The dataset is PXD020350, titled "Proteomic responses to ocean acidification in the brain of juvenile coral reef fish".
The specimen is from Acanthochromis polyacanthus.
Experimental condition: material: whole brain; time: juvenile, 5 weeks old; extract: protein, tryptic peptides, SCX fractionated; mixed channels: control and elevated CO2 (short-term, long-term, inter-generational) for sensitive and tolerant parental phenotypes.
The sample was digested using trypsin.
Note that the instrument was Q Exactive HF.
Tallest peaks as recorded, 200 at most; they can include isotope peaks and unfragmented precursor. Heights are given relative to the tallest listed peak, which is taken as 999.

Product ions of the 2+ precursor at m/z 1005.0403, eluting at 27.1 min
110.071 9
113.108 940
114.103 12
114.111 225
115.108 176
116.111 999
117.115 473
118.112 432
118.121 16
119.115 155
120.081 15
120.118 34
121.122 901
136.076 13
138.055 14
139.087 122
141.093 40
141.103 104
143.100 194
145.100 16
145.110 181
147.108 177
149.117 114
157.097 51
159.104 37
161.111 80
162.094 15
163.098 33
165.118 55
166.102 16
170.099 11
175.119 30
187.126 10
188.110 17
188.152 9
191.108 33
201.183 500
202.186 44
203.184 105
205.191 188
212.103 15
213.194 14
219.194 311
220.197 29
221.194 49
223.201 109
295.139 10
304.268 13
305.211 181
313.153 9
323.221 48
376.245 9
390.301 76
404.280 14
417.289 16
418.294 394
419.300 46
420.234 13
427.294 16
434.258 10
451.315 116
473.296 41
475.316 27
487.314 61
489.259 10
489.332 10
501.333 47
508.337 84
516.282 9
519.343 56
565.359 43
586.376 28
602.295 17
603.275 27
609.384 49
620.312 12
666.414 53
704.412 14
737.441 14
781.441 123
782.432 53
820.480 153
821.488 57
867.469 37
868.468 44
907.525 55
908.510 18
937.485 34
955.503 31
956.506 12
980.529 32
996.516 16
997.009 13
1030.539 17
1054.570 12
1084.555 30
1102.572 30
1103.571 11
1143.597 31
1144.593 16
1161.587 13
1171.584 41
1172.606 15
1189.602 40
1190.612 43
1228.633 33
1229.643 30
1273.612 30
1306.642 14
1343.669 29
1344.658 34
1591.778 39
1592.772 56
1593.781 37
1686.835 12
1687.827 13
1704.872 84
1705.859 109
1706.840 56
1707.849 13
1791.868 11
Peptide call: (itraq8)-LTFDSSFSPNTGK(itraq8)
Chance of being right: 99%
Modified residues: an iTRAQ 8-plex tag on the N-terminus and an iTRAQ 8-plex tag on K13; Formula: C76[13C]14H141N21[15N]2O28; Calculated monoisotopic mass: 2008.0727 Da; Mass error: -3.3 ppm; Neutral mass: 2008.066 Da; Order not fixed by the main ion series: P9-N10
Fragment ions:
113.11: tag reporter
114.10: tag reporter
114.11: tag reporter
115.11: tag reporter
116.11: tag reporter
117.12: tag reporter
118.11: tag reporter
118.12: tag reporter
119.12: tag reporter
120.12: tag reporter
121.12: tag reporter
305.21: cleaved tag
390.30: a1
418.29: b1
419.30: b1 iso1
451.32: y1
501.33: b2-H2O
508.34: y2
519.34: b2
609.38: y3
666.41: b3
781.44: b4
820.48: y5
821.49: y5 iso1
868.47: b5
937.49: b6-H2O
955.50: b6
956.51: b6 iso1
996.52: prec-NH3++
997.01: prec-NH3++ iso1
1054.57: y7
1084.56: b7-H2O
1102.57: b7
1103.57: b7 iso1
1171.58: b8-H2O
1189.60: b8
1190.61: b8 iso1
1228.63: y9
1229.64: y9 iso1
1343.67: y10
1591.78: y12
1592.77: y12 iso1
1593.78: y12 iso2